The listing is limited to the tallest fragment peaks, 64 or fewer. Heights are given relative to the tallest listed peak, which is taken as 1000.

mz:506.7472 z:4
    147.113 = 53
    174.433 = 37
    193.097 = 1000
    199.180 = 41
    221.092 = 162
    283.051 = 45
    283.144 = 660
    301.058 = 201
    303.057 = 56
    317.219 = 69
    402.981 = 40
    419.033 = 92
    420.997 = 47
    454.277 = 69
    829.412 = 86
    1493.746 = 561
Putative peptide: GYFYGSFADRYKDHLGK
Confidence in the match: probable, 90%
Lower-ranked matches: n/a
PTMs: none
Chemical formula: C95H130N24O26
Monoisotopic mass: 2022.9588 Da
Precursor error: +0.4 ppm
Ions assigned: y1 (147.11) | a2 (193.10) | b2 (221.09) | y3 (317.22) | y4 (454.28) | y13 (1493.75)

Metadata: The sample is from Nitrososphaera viennensis EN76. Sample conditions: strain: EN76; material: cells; treatment: copper limitation (TETA chelator); time: 13 days; extract: TRIzol protein extract. The peptides come from proteins digested with trypsin. The mass spectrometer used for acquisition was Q Exactive Plus. Fragments with a clear isotope pattern were recalculated as singly charged ions.